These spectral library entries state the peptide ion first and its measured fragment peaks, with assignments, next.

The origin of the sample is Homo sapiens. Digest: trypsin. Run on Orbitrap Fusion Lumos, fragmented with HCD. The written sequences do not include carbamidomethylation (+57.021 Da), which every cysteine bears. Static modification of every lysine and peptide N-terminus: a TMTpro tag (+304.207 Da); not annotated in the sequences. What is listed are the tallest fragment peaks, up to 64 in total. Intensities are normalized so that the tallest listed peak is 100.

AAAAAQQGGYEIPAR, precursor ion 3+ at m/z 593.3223
[
110.071,6
136.076,12 "immonium Y"
175.119,13 "y(1)"
178.405,30
178.412,22
200.103,11 "internal AQ"
230.170,4
239.114,4
240.098,5
257.125,4 "internal QQ"
282.108,3
293.113,4 "internal YE"
295.185,9
297.119,3
300.119,3
305.214,7 "intact tag"
310.103,3
323.225,8
326.182,12 "y(3)-NH3"
328.114,4
330.704,8
343.209,36 "y(3)"
361.151,4
376.252,9 "b(1)"
388.289,4
407.156,5 "internal GGYE"
447.289,18 "b(2)"
451.321,12
456.293,23 "y(4)"
458.763,3
465.246,7
472.182,3
486.749,9 "y(9)-H2O++"
487.274,6
518.326,58 "b(3)"
550.778,4 "y(10)-H2O++"
561.369,5 "a(4)"
562.277,3
565.364,15
580.728,3
585.335,14 "y(5)"
588.361,4
589.364,100 "b(4)"
596.287,4
660.401,43 "b(5)"
677.427,4
685.124,3
685.375,4
685.626,4
686.878,3
712.432,15
748.399,9 "y(6)"
760.463,3 "a(6)"
788.459,15 "b(6)"
800.384,3
805.420,23 "y(7)"
837.933,7
862.442,73 "y(8)"
972.488,4 "y(9)-H2O"
973.474,14 "y(9)-NH3"
990.500,29 "y(9)"
1084.509,5
1101.533,7 "y(10)-NH3"
1118.559,4 "y(10)"
]
Match confidence: confident, 99%

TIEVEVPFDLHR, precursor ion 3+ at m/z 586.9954
[
119.049,2
120.081,3 "immonium F"
136.076,47
165.054,2
175.119,10 "y(1)"
178.400,3
178.405,52
178.412,33
178.416,3
182.081,4
183.113,2
201.123,4 "internal EV-CO"
217.133,8
229.118,7 "internal EV"
230.170,2
249.159,3
252.146,2
266.175,2
295.151,3 "y(2)-NH3"
301.678,2
305.214,3 "intact tag"
312.178,3 "y(2)"
324.698,3
344.183,2 "y(5)++"
345.144,12
360.155,5 "internal PFD"
376.252,18
392.708,26 "y(6)++"
406.262,9 "b(1)"
425.262,21 "y(3)"
440.283,8
473.240,2 "internal EVPF"
501.337,2 "b(2)-H2O"
519.347,18 "b(2)"
539.352,1
540.289,13 "y(4)"
567.347,2
574.351,2
582.303,2
602.347,29
610.297,3 "internal PFDLH"
615.347,2
620.394,4 "a(3)"
647.387,2
648.389,70 "b(3)"
687.357,22 "y(5)"
687.437,4
702.379,2
715.432,51
719.463,3 "a(4)"
724.378,2
747.457,36 "b(4)"
766.397,2 "y(6)-H2O"
767.384,5 "y(6)-NH3"
784.409,100 "y(6)"
789.413,2
800.520,4
828.515,26
848.506,6 "a(5)"
875.493,2
876.499,63 "b(5)"
883.478,10 "y(7)"
975.569,7 "b(6)"
1012.521,7 "y(8)"
]
Match confidence: confident, 99%

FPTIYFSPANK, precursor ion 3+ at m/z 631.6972
[
110.071,7
119.049,4
120.081,59 "immonium F"
136.076,84 "immonium Y"
141.102,15 "internal PA-CO"
157.097,5 "internal SP-CO"
169.097,13 "internal PA"
169.133,3
178.405,44
178.412,30
185.092,6 "internal SP"
207.113,4 "internal FS-CO"
230.170,11
233.180,3
235.107,8 "internal FS"
256.129,4 "internal SPA"
283.143,10 "internal YF-CO"
284.124,5
305.214,20 "intact tag"
311.139,6 "internal YF"
316.690,6
323.225,4
358.717,6 "y(4)-NH3++"
367.230,42 "y(4)++"
373.232,14
380.160,3 "internal YFS-H2O"
388.288,17
398.171,6 "internal YFS"
404.284,3
410.746,8 "y(5)++"
418.299,4
424.288,12 "a(1)"
433.273,3
440.283,4
451.320,52 "y(1)"
452.283,69 "b(1)"
548.337,6 "y(2)-NH3"
564.404,9
565.363,61 "y(2)"
593.835,4
594.334,6
606.358,4
619.374,4 "y(3)-NH3"
622.389,4 "a(3)"
636.400,42 "y(3)"
650.383,52 "b(3)"
709.890,3
716.427,4 "y(4)-NH3"
719.441,5
733.453,74 "y(4)"
735.471,17 "a(4)"
745.457,13 "b(4)-H2O"
761.431,6
763.467,100 "b(4)"
820.485,19 "y(5)"
898.536,7 "a(5)"
926.531,46 "b(5)"
967.553,5 "y(6)"
1046.609,3
1073.598,8 "b(6)"
1142.620,4 "b(7)-H2O"
1160.631,4 "b(7)"
1161.636,5 "b(7) iso1"
1821.363,3
]
Match confidence: confident, 99%

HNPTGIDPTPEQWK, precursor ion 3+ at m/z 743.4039
[
171.113,13 "internal GI"
178.406,31
178.413,9
181.097,6 "internal PT-H2O"
199.108,26 "internal PT"
227.103,30 "internal PE"
230.170,8
244.129,6
256.129,5 "internal PTG"
270.124,5
278.662,33 "b(2)++"
296.124,5 "internal DPT-H2O"
305.215,8 "intact tag"
314.135,6 "internal DPT"
327.189,8 "b(3)++"
355.161,36 "internal PEQ"
363.715,6
368.707,15 "b(4)-H2O++"
374.228,16
377.712,17 "b(4)++"
384.210,5
388.289,4
397.218,22 "b(5)-H2O++"
406.223,40 "b(5)++"
414.279,9 "a(1)"
442.274,45 "b(1)"
448.768,12
451.321,91 "y(1)"
462.765,10 "b(6)++"
484.240,20 "internal PTGID"
487.275,5 "y(5)-H2O++"
487.769,7 "y(5)-NH3++"
496.281,41 "y(5)++"
511.273,7 "b(7)-H2O++"
511.771,8 "b(7)-NH3++"
520.279,58 "b(7)++"
528.322,12 "a(2)"
556.317,100 "b(2)"
598.284,4
610.325,6 "b(9)-H2O++"
619.830,4
637.400,83 "y(2)"
747.448,5 "y(3)-H2O"
748.432,19 "y(3)-NH3"
754.417,9 "b(4)"
765.459,33 "y(3)"
811.439,19 "b(5)"
876.489,5 "y(4)-H2O"
894.501,18 "y(4)"
896.527,11 "a(6)"
924.523,26 "b(6)"
991.553,82 "y(5)"
1022.528,4 "b(7)-NH3"
1039.549,63 "b(7)"
1092.602,7 "y(6)"
1189.653,18 "y(7)"
1193.626,5
1209.655,4 "a(9)"
1219.639,13 "b(9)-H2O"
1237.649,10 "b(9)"
1324.712,5
1325.709,7
1329.722,6
1330.727,7
]
Match confidence: confident, 99%